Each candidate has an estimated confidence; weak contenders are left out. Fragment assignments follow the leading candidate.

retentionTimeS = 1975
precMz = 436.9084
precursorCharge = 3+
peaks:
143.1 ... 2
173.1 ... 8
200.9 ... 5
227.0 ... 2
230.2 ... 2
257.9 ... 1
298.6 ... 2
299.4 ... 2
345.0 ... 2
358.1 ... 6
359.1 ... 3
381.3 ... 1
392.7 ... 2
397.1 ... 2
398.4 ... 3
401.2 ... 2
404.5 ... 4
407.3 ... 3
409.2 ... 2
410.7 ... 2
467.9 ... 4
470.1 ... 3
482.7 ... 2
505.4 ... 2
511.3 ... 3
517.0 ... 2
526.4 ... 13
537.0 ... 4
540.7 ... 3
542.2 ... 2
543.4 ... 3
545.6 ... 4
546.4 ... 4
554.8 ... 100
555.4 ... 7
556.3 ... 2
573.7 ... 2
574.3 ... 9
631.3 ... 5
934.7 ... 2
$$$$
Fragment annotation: {"467.9": "y7 2+", "554.8": "y9 2+ +SS", "173.1": "a2"}
Rank 1: TVSSPNQH[+57.0215]LLR
Posterior probability: 0.50
Close rivals: [+57.0215]-TVSSPNQHLLR (0.10)
The doubt is over which residue is modified.
Neutral mass: 1307.703 Da

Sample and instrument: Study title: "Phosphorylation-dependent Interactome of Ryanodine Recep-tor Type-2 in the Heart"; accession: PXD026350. The sample analysed here came from Mus musculus. Sample details: material: heart ventricle lysate. Protein digestion was performed with trypsin. Instrument and fragmentation method: LTQ Orbitrap Discovery, CID. Fragment tolerance: 0.5 m/z.